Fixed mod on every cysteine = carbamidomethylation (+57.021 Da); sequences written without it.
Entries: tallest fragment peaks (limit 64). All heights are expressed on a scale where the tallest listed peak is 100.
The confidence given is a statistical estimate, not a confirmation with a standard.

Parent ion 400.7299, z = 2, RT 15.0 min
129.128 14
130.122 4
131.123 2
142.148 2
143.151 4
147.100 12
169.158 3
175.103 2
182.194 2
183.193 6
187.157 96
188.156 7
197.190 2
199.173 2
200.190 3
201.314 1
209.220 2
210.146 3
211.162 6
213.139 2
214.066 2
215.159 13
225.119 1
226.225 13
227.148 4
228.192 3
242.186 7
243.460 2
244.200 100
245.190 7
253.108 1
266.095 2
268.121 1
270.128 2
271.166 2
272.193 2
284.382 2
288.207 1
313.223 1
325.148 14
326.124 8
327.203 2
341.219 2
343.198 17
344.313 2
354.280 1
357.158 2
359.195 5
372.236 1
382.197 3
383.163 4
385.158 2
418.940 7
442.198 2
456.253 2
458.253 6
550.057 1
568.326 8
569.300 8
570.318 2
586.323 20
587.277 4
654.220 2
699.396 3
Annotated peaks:
y3	359.195
y4	458.253
y5	586.323
y6	699.396
b3	343.198
y2-NH3	227.148
y5-H2O	568.326
y5-NH3	569.300
Possible identities:
* TLQVDPK | high, 85%
* other | very low, 15%
Mods: none; Molecular formula: C35H61N9O12; Precursor error: +1.6 ppm; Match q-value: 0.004; Observed mass: 799.445 Da; Peptide ends: one end was not made by the enzyme

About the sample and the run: Organism of origin: Sus scrofa domesticus. Recorded for this sample: strain: Duroc; material: seminal plasma extracellular vesicles; method: nano-LC C18, Orbitrap Fusion Lumos, positive mode, data-dependent acquisition. The proteins had been digested by trypsin. Method used for fragmentation: HCD.